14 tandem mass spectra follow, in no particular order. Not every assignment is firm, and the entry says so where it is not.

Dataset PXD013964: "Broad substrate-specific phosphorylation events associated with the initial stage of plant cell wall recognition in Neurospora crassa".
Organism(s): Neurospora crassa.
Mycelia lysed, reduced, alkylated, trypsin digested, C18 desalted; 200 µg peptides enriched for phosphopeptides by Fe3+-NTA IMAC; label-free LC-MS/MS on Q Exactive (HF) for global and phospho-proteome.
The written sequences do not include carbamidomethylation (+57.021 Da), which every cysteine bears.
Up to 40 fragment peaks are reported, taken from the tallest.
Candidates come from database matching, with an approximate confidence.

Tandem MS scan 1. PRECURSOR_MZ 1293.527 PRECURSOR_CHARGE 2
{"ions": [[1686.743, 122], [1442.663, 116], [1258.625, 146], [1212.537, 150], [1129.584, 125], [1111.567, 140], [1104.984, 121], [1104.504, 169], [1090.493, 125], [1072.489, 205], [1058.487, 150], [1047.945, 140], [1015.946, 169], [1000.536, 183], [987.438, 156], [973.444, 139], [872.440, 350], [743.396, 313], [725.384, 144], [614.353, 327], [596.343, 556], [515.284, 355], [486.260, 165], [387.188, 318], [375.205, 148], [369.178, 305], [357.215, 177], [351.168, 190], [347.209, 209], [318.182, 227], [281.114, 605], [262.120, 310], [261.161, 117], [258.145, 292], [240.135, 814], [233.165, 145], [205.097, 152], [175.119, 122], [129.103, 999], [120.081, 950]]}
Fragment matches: y2 281.11, b2 258.15, b3 387.19, b4 515.28, b5 614.35, b6 743.40, b7 872.44, b8 1000.54, b9 1129.58, b10 1258.63, b2-H2O 240.14, b3-H2O 369.18, b5-H2O 596.34, b6-H2O 725.38, b9-H2O 1111.57, b12-H3PO4 1442.66, b14-H3PO4 1686.74, b18-H3PO4(2+) 1047.95, internal GF 205.10, internal LF-CO 233.17, internal LF 261.16, internal GFG 262.12, internal FGL 318.18, internal EKV 357.22, internal GFGL 375.21, internal EEKV 486.26, F immonium 120.08
Rank 1: KEEKVEEKEES(+79.97)DEDM(+15.99)GFGLFD - 0.99
Elemental formula: C106H161N24O47PS
Theoretical neutral mass: 2585.0404 Da
Intensity explained: 73%
Neutral mass: 2585.039 Da

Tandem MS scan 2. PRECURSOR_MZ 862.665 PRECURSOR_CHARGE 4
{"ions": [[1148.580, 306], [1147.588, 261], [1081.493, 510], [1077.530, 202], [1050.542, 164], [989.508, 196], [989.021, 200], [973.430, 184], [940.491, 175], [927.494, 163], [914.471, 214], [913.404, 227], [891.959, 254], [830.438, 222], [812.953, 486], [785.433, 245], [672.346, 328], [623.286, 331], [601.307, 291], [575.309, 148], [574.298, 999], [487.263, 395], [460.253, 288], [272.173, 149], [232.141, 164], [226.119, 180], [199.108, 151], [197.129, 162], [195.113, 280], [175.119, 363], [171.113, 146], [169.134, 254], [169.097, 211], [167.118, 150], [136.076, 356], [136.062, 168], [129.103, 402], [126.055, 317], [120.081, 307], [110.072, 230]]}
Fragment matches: no ion series assigned
Rank 1: none found
Neutral mass: 3446.631 Da

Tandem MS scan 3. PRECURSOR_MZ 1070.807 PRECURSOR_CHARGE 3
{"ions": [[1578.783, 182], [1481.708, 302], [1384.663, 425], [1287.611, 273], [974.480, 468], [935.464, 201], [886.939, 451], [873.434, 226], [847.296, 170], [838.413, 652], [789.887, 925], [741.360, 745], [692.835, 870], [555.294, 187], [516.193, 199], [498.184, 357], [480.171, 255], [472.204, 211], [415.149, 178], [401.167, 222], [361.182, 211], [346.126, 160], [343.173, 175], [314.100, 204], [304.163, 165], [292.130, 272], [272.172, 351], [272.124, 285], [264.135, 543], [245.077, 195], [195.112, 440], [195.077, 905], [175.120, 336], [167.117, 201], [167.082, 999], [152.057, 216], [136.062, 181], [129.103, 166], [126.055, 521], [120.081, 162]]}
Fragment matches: no ion series assigned
Rank 1: no reliable match
Neutral mass: 3209.399 Da

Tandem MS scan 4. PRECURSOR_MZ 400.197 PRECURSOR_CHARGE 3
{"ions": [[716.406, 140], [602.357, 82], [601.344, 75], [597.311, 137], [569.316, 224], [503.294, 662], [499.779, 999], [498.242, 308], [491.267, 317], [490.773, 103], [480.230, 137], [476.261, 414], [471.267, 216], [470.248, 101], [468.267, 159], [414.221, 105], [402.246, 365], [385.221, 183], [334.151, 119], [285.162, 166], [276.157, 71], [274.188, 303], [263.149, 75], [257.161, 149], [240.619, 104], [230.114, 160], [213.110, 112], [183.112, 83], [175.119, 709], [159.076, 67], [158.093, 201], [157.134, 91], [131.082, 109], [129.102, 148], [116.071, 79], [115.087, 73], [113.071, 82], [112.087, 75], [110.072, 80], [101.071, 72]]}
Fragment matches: y1 175.12, y2 274.19, y3 402.25, y4 503.29, y5 602.36, y7 716.41, b2 159.08, y1-NH3 158.09, y2-NH3 257.16, y3-NH3 385.22, y9-H3PO4(2+) 471.27, y10-H3PO4(2+) 499.78, b6-H3PO4 498.24, b7-H3PO4 597.31, a2 131.08, internal TQ 230.11, Q immonium 101.07, R-NH3 immonium 112.09
Rank 1: TGS(+79.97)RGGVTQVR picked at isotope +1 - 0.99
Elemental formula: C44H81N18O19P
Theoretical neutral mass: 1196.5663 Da
Intensity explained: 63%
Neutral mass: 1197.569 Da (M+1 peak)

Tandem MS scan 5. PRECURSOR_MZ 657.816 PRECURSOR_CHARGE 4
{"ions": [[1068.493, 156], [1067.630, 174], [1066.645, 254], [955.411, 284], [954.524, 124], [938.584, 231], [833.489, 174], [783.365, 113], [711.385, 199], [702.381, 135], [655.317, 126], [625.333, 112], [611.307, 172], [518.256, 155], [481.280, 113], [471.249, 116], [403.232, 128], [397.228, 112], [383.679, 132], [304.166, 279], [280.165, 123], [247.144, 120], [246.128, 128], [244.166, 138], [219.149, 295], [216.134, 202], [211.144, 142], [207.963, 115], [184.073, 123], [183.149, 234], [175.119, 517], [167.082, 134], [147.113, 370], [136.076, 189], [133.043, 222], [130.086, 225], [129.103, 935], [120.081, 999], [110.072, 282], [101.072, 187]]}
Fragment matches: no ion series assigned
Rank 1: unknown
Neutral mass: 2627.235 Da

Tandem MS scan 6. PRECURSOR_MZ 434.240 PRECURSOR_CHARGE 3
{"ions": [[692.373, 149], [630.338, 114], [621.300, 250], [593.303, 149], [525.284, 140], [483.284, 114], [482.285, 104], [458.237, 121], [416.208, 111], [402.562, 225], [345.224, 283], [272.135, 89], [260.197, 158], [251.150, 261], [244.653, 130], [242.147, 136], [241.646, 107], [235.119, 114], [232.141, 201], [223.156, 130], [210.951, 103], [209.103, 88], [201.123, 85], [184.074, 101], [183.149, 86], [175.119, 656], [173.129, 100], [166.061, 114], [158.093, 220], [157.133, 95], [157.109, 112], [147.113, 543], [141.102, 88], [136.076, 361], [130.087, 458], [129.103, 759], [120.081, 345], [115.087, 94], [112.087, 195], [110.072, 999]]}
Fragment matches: no ion series assigned
Rank 1: none found
Neutral mass: 1299.698 Da

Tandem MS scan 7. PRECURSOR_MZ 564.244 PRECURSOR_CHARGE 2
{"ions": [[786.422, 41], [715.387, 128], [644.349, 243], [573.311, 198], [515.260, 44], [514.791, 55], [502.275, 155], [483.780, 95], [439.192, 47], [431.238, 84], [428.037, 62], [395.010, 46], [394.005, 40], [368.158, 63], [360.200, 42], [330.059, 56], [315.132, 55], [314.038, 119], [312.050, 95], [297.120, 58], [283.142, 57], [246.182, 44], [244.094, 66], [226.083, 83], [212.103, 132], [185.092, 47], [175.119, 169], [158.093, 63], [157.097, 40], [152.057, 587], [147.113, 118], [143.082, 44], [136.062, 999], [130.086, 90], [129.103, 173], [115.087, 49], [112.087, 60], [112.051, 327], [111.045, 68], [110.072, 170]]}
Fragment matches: y1 175.12, y4 360.20, y5 431.24, y6 502.28, y7 573.31, y8 644.35, y9 715.39, y10 786.42, y1-NH3 158.09, b3-H3PO4 244.09, b4-H3PO4 315.13, p-H3PO4(2+) 515.26, R-NH3 immonium 112.09
Rank 1: SS(+79.97)SAAAAAAAGGR - 0.35; S(+79.97)SSAAAAAAAGGR - 0.35; SSS(+79.97)AAAAAAAGGR - 0.30
Localization is not certain.
Neutral mass: 1126.473 Da

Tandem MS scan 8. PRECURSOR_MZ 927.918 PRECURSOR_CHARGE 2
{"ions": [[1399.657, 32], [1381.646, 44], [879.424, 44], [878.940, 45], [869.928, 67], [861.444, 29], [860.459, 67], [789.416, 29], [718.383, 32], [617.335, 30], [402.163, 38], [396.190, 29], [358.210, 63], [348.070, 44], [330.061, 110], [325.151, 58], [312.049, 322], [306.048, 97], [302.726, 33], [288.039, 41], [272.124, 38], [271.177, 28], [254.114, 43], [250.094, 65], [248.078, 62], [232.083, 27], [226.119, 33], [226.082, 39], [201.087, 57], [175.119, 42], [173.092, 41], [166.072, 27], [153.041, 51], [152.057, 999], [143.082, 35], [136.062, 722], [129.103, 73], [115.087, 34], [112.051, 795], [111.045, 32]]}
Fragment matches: no ion series assigned
Rank 1: no peptide assigned
Neutral mass: 1853.821 Da

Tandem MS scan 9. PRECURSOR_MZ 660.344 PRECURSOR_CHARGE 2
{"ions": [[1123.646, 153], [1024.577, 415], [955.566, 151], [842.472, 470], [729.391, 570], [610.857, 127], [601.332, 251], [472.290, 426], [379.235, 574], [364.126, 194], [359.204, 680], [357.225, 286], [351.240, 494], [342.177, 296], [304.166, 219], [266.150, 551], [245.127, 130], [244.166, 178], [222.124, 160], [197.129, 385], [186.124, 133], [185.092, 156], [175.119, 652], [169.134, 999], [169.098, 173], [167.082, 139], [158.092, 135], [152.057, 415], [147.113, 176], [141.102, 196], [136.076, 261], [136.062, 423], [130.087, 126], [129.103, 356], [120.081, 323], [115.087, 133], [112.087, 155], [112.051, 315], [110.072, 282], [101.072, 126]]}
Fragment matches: y1 175.12, y3 359.20, y4 472.29, y5 601.33, y6 729.39, y7 842.47, y8 955.57, b2 197.13, b3 364.13, y1-NH3 158.09, y2-NH3 245.13, y3-NH3 342.18, y9-H3PO4 1024.58, y10-H3PO4 1123.65, b3-H3PO4 266.15, b4-H3PO4 379.24, a2 169.13, p-H3PO4(2+) 610.86, internal PS-H2O 167.08, internal PS 185.09, Q immonium 101.07, R-NH3 immonium 112.09
Rank 1: PVS(+79.97)LIQEIPSR picked at isotope +1 - 0.99
Elemental formula: C55H96N15O20P
Theoretical neutral mass: 1317.6694 Da
Intensity explained: 62%
Neutral mass: 1318.673 Da (M+1 peak)

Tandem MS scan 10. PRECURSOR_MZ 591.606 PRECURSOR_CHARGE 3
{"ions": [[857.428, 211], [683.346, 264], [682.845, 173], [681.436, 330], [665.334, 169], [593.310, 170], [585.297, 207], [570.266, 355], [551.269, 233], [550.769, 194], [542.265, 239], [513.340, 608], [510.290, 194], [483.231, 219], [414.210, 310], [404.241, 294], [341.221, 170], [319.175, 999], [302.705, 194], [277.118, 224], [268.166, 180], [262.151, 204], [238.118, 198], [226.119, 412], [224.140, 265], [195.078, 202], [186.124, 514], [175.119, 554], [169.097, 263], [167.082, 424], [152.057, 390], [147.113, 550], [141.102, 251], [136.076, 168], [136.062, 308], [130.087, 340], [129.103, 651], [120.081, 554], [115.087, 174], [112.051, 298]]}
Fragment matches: y1 147.11, y5 513.34, y7 681.44, y7(2+) 341.22, b4 414.21, y1-H2O 129.10, y1-NH3 130.09, y9-H3PO4(2+) 404.24, b5-H3PO4 483.23, b6-H3PO4 570.27, b7-H3PO4 683.35, internal PLG 268.17
Rank 1: RGEAS(+79.97)SISGS(+79.97)PAPLGVK - 0.45; RGEASS(+79.97)ISGS(+79.97)PAPLGVK - 0.25; RGEAS(+79.97)SIS(+79.97)GSPAPLGVK - 0.15; RGEASSIS(+79.97)GS(+79.97)PAPLGVK - 0.10
Localization is not certain.
Neutral mass: 1771.796 Da

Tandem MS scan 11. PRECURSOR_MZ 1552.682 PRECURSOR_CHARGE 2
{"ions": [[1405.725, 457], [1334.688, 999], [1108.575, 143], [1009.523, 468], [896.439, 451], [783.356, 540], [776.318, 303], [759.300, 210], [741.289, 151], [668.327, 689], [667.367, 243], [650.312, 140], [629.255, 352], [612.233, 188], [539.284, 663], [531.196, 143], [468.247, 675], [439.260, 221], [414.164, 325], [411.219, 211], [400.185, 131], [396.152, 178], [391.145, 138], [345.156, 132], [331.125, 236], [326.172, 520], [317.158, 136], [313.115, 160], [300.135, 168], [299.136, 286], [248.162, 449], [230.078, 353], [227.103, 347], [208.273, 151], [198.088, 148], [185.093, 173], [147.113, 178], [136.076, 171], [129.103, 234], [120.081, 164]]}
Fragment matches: no ion series assigned
Rank 1: no confident match
Neutral mass: 3103.349 Da

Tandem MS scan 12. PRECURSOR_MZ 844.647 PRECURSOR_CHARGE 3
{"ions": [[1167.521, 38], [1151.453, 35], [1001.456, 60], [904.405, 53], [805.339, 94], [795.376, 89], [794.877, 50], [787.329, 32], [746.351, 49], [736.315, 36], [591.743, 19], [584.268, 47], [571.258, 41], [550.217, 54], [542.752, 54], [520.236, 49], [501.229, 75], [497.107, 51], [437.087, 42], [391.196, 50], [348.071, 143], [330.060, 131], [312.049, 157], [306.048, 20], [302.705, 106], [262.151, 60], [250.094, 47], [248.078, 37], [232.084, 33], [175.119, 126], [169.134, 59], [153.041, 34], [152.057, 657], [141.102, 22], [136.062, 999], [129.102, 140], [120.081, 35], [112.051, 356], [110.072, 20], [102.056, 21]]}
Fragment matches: no ion series assigned
Rank 1: not identified
Neutral mass: 2530.919 Da

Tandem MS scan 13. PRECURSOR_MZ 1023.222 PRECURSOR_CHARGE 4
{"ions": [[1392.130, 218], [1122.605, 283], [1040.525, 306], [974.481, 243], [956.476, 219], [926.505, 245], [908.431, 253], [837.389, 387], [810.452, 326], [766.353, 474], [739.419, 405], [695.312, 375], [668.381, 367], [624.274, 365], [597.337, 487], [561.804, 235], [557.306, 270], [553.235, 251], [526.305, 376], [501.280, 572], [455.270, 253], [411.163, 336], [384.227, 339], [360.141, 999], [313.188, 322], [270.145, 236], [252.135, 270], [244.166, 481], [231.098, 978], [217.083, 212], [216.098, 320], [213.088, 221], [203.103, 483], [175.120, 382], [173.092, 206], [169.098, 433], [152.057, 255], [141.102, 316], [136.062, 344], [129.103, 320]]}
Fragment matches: no ion series assigned
Rank 1: no confident match
Neutral mass: 4088.859 Da

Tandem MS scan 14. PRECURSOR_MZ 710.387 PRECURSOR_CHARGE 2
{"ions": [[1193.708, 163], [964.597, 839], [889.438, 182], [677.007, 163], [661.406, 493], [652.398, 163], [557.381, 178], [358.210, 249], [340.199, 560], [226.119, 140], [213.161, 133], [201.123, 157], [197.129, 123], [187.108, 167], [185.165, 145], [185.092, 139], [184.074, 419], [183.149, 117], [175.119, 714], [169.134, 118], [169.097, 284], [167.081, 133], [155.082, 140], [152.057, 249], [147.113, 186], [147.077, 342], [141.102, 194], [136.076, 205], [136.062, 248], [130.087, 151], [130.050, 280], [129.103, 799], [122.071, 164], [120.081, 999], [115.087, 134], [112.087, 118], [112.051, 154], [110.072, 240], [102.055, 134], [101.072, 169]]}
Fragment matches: no ion series assigned
Rank 1: no peptide assigned
Neutral mass: 1418.759 Da